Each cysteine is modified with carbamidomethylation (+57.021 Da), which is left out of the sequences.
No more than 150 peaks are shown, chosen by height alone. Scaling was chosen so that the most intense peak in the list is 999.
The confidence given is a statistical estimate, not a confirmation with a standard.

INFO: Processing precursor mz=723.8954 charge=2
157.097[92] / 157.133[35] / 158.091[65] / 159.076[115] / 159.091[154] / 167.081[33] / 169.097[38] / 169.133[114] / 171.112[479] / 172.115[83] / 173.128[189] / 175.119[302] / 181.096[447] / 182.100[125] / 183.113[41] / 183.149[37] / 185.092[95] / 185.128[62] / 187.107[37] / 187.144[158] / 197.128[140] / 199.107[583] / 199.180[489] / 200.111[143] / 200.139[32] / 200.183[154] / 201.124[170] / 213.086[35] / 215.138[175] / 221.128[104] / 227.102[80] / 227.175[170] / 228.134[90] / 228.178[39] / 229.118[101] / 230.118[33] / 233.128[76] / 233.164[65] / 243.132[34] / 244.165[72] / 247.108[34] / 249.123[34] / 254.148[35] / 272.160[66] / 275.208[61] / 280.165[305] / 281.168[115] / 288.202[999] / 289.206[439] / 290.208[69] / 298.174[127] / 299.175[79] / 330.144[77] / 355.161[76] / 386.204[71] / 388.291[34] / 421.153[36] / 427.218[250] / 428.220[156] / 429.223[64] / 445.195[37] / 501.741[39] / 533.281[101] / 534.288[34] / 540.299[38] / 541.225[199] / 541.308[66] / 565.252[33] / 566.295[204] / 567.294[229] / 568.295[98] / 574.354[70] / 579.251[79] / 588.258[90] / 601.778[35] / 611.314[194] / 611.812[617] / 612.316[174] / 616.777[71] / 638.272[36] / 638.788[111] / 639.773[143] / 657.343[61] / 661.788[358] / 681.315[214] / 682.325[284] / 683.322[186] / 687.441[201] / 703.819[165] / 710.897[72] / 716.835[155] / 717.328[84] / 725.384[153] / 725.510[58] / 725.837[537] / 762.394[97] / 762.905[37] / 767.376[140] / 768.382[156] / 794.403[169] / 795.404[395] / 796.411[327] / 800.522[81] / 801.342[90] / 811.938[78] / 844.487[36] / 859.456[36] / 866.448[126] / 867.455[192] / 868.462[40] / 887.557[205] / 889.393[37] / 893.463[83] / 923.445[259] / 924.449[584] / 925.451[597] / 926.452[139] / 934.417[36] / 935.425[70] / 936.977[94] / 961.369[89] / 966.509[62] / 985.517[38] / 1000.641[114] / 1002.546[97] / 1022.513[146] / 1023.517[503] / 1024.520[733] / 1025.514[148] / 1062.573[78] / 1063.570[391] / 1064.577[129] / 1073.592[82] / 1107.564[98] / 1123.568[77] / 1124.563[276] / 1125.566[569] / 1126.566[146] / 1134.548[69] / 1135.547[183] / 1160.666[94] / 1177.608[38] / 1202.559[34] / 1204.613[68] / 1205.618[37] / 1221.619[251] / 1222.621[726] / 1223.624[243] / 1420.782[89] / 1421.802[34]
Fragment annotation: 175.119 (y1 +R), 288.202 (y2 +L), 566.295 (y4 +YD), 681.315 (y5 +D), 794.403 (y6 +I), 923.445 (y7 +E), 1022.513 (y8 +V), 1123.568 (y9 +T), 227.175 (b2 +LL), 158.091 (y1-NH3), 386.204 (y3-NH3), 199.180 (a2), 200.183 (a2 isotope), 228.178 (b2 isotope), 289.206 (y2 isotope), 290.208 (y2 2nd isotope)
Putative peptide: LLPTVEIDYDLR (confidence 99%)
Mods: none | Molecular formula: C66H107N15O21 | Monoisotopic mass: 1445.7766 Da | Error: -0.2 ppm | Matched intensity: 16% | Cleavages seen: 9 of 11 | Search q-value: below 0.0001 | Protein: Mg-protoporphyrin IX chelatase (chlI, A0A6B9XTZ5) | Protein positions: 262-273 | Stretches of unproven order: Y9-D10

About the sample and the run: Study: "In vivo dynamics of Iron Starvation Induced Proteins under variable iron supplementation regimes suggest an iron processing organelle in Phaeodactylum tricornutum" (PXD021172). Source organism: Phaeodactylum tricornutum. The sample: material: cells. Digested with trypsin. Recorded on Q Exactive Plus.